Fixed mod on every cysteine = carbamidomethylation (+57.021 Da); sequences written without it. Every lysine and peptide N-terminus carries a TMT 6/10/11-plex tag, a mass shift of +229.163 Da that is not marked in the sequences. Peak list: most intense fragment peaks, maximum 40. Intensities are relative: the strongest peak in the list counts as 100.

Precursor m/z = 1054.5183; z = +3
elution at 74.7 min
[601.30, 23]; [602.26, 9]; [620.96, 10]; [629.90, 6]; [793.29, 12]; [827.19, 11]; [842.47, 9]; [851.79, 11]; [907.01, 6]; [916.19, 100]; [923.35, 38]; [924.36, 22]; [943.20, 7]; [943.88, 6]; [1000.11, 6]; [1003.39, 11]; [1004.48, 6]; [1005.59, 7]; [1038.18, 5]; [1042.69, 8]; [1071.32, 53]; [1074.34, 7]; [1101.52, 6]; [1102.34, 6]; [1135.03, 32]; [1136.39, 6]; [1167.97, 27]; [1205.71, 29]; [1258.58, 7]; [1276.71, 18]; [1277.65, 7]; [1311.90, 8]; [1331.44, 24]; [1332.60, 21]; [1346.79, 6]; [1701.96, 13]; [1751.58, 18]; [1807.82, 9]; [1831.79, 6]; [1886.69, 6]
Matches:
  HGGSPQPLATTPLSQEPVNPPSEAS(+79.97)PTR | 75%
  HGGSPQPLATTPLSQEPVNPPSEASPT(+79.97)R | 10%
  HGGSPQPLATTPLSQEPVNPPS(+79.97)EASPTR | 10%
Positional isomers that this scan does not fully resolve.
From protein: Serine/arginine repetitive matrix protein 2 (SRRM2, Q9UQ35) | Location: 374-401 | Protein's organism: Homo sapiens | Precursor neutral mass: 3160.533 Da
Matched peaks, assuming the first:
- 793.29: b6
- 827.19: y7
- 842.47: b15-H2O++
- 851.79: b15++
- 916.19: b16++
- 923.35: y9-H3PO4
- 943.20: y17++
- 1003.39: b8
- 1004.48: b8 M+1
- 1071.32: b19++
- 1074.34: b9
- 1135.03: y10
- 1167.97: b21++
- 1258.58: b11-H2O
- 1276.71: b11
- 1277.65: b11 M+1
- 1311.90: b24++
- 1331.44: y12
- 1332.60: y12 M+1
- 1701.96: b15

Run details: The specimen is from Homo sapiens. Digestion enzyme: trypsin. Instrument and fragmentation method: Orbitrap Fusion Lumos, CID. Fragments were measured at unit resolution, so match them within 0.5 m/z.